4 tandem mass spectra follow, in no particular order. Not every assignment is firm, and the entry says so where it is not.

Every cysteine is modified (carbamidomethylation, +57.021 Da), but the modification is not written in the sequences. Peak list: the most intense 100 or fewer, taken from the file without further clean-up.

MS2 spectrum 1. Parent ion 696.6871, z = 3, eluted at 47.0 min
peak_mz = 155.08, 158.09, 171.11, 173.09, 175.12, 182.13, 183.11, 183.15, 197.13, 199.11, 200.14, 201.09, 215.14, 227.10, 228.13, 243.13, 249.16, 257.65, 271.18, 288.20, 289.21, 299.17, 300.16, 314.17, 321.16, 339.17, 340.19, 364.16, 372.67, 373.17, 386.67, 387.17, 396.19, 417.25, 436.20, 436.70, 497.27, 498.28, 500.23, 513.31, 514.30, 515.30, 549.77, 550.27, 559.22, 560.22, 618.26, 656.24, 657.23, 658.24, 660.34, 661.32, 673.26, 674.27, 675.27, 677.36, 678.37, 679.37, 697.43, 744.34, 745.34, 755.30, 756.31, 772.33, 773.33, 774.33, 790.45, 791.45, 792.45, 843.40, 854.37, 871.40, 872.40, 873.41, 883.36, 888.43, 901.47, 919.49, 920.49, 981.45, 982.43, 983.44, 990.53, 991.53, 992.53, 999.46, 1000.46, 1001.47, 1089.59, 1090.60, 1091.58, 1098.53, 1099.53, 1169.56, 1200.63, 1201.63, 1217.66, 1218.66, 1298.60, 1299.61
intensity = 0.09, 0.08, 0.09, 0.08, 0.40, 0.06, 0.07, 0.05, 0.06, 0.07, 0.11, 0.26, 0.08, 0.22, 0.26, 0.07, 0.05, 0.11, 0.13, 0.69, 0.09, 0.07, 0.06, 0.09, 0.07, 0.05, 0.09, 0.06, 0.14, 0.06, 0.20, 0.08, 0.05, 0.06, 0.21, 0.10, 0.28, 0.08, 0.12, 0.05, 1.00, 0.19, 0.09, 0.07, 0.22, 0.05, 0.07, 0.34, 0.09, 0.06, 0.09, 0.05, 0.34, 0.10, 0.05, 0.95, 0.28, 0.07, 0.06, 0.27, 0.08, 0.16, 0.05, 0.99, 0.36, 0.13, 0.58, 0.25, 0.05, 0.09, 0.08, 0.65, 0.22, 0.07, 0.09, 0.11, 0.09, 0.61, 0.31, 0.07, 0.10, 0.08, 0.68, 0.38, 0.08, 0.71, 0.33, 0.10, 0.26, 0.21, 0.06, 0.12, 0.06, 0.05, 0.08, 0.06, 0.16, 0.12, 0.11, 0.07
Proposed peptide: not identified

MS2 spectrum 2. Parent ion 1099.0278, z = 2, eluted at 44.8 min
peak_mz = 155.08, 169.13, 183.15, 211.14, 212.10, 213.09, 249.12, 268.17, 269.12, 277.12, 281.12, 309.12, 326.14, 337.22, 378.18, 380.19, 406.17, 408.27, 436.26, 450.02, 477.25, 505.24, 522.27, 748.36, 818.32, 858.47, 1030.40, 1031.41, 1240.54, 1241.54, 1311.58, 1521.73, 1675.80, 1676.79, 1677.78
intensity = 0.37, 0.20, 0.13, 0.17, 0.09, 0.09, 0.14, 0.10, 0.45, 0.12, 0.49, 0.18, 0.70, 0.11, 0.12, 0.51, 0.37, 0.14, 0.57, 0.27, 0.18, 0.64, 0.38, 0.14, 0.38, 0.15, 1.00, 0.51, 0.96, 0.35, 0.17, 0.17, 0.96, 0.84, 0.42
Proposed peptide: GPGNPVPGPLAPLPDYM(+31.99)SEEK 40%
Peak identities:
155.08	b2
183.15	PL-CO internal
211.14	PL internal
212.10	b3
213.09	PD internal
268.17	GPL internal
269.12	PGN internal
309.12	b4-NH3
326.14	b4
406.17	b5-NH3
436.26	PGPLA internal
505.24	b6-NH3
522.27	b6
818.32	y6
1030.40	y8
1031.41	y8 M+1
1240.54	y10
1241.54	y10 M+1
1311.58	y11
1675.80	y15
1676.79	y15 M+1
1677.78	y15 M+2

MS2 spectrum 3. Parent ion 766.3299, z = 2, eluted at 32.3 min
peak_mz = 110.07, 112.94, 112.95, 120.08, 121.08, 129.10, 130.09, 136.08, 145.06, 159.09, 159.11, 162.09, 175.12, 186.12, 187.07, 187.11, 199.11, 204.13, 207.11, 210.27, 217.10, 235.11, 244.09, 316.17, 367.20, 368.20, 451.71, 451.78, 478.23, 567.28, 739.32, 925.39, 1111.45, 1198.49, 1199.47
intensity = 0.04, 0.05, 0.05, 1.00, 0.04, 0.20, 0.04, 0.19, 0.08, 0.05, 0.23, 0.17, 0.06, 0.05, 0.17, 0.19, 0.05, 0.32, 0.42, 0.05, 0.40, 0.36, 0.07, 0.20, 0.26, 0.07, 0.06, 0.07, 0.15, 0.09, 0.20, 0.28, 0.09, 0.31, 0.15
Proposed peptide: FSVSGEGEGDAT(+27.99)YGK 85%
Mods: formylation on T12 | Formula: C65H94N16O27 | Theoretical neutral mass: 1530.6474 Da | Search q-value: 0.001 | Source protein: Green fluorescent protein (GFP, P42212) | Species: Aequorea victoria | Order not shown by the fragments: F1-S2, G7-E8, G9-D10, A11-T12, G14-K15
Peak identities:
120.08	immonium F
121.08	immonium F M+1
129.10	y1-H2O
130.09	y1-NH3
136.08	immonium Y
145.06	SG internal
186.12	y2-H2O
187.07	GE internal
187.11	y2-NH3
204.13	y2
207.11	a2
217.10	b2-H2O
235.11	b2
244.09	GEG internal
316.17	b3-H2O
367.20	y3
368.20	y3 M+1
478.23	b5
567.28	y5
739.32	y7
925.39	y9
1111.45	y11
1198.49	y12

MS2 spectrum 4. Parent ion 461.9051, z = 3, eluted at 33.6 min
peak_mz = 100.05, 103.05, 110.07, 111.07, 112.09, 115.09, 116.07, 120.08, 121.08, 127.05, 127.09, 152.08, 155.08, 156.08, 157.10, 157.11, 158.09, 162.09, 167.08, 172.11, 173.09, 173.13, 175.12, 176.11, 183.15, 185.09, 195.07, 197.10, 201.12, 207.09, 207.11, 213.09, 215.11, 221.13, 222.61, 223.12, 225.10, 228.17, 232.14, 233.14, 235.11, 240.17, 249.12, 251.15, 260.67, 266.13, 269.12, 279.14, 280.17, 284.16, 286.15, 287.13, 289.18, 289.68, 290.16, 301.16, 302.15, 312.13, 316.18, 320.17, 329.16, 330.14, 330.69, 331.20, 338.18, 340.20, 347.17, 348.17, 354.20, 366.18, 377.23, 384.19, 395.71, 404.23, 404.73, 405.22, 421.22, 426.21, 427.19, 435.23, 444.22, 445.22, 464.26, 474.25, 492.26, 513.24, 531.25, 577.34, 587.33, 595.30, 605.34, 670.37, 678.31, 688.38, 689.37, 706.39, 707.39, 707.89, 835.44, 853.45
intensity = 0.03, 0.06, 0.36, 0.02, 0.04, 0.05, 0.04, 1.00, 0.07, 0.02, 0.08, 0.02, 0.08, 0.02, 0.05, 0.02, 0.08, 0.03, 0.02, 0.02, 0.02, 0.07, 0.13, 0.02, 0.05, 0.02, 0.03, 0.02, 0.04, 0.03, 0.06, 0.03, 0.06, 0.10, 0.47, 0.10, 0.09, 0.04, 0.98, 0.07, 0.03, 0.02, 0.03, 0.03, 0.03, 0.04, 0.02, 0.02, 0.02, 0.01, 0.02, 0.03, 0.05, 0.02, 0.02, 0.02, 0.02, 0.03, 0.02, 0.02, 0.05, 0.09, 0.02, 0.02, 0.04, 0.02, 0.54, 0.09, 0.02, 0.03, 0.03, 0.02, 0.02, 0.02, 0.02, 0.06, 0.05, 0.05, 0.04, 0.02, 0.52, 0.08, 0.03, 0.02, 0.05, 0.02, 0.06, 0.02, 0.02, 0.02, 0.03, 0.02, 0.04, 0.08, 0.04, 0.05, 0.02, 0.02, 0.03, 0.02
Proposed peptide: GPIHSLTFSPN(+0.98)GR 99%
Mods: deamidation on N11 | Formula: C61H94N18O19 | Theoretical neutral mass: 1382.6943 Da | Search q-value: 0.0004 | Source protein: Transcription initiation factor TFIID subunit 5 (TAF5, Q15542) | Species: Homo sapiens | Order not shown by the fragments: G1-P2, I3-H4
Peak identities:
110.07	immonium H
111.07	immonium H M+1
112.09	immonium R-NH3
120.08	immonium F
121.08	immonium F M+1
127.09	a2
155.08	b2
157.10	SP-CO internal
157.11	y1-H2O
158.09	y1-NH3
167.08	SP-H2O internal
173.13	SL-CO internal
175.12	y1
185.09	SP internal
197.10	HS-CO internal
201.12	SL internal
207.09	HS-H2O internal
207.11	FS-CO internal
213.09	PN(+0.98) internal
215.11	y2-NH3
221.13	TF-CO internal
222.61	y4++
223.12	y4++ M+1
225.10	HS internal
232.14	y2
233.14	y2 M+1
235.11	FS internal
240.17	a3
249.12	TF internal
251.15	IH internal
266.13	y5++
320.17	IHS-H2O internal
329.16	y3-H2O
330.14	y3-NH3
338.18	IHS internal
347.17	y3
348.17	y3 M+1
377.23	a4
405.22	b4
426.21	y4-H2O
427.19	y4-NH3
435.23	PIHS internal
444.22	y4
445.22	y4 M+1
464.26	a5
474.25	b5-H2O
492.26	b5
513.24	y5-H2O
531.25	y5
577.34	a6
587.33	b6-H2O
605.34	b6
688.38	b7-H2O
706.39	b7
707.39	b7 M+1
835.44	b8-H2O
853.45	b8

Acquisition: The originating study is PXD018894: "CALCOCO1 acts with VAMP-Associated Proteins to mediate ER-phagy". The biological material was derived from Homo sapiens. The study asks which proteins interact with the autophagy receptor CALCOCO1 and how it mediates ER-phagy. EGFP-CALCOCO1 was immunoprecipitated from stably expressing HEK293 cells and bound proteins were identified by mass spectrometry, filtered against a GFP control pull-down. Recorded for this sample: strain: Flp-In T-REx HEK293; material: cell lysate; genotype: stable expression of EGFP-CALCOCO1; treatment: bait: EGFP-CALCOCO1; extract: GFP immunoprecipitate. Proteins were subjected to digestion with trypsin. These are HCD spectra acquired on Q Exactive.